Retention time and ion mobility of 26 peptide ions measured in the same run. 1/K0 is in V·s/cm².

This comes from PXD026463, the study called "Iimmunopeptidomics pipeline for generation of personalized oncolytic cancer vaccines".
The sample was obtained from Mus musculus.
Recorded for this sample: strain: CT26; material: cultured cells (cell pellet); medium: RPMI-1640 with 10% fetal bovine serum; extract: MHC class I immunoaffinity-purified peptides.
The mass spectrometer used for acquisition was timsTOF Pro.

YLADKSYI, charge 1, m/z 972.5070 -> 1/K0 1.058, RT 16.2 min
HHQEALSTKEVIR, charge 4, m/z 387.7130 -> 1/K0 0.758, RT 9.4 min
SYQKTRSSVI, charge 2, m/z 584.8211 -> 1/K0 0.930, RT 8.6 min
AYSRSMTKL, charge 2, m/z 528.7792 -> 1/K0 0.908, RT 10.0 min
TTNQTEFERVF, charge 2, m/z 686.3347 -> 1/K0 0.970, RT 19.8 min
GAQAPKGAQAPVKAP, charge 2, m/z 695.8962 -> 1/K0 1.073, RT 10.7 min
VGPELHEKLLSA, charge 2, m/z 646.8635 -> 1/K0 0.983, RT 16.8 min
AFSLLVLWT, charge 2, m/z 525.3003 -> 1/K0 0.885, RT 19.8 min
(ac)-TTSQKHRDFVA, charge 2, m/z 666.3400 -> 1/K0 1.002, RT 10.0 min
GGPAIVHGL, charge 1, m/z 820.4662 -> 1/K0 1.101, RT 16.1 min
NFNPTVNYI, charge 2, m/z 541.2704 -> 1/K0 0.870, RT 23.6 min
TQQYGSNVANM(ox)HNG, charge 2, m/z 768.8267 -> 1/K0 1.043, RT 9.6 min
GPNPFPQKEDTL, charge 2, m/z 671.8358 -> 1/K0 0.978, RT 17.0 min
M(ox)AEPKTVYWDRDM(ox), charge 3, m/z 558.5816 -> 1/K0 0.880, RT 13.8 min
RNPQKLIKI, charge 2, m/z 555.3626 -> 1/K0 0.916, RT 10.7 min
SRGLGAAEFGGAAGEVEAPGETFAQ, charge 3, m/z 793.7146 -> 1/K0 0.943, RT 22.2 min
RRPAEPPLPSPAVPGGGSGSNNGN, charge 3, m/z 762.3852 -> 1/K0 0.909, RT 15.7 min
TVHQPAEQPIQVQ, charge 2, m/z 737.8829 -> 1/K0 1.030, RT 13.9 min
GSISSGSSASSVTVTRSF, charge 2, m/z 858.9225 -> 1/K0 1.108, RT 16.6 min
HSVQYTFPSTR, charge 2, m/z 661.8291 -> 1/K0 0.991, RT 13.0 min
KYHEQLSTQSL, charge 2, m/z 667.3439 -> 1/K0 0.990, RT 12.1 min
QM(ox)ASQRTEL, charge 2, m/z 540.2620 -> 1/K0 0.861, RT 3.8 min
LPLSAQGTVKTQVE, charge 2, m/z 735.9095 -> 1/K0 1.042, RT 16.4 min
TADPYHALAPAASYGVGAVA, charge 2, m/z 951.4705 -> 1/K0 1.156, RT 23.1 min
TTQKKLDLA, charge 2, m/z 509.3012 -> 1/K0 0.888, RT 7.4 min
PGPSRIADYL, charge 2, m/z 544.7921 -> 1/K0 0.864, RT 19.7 min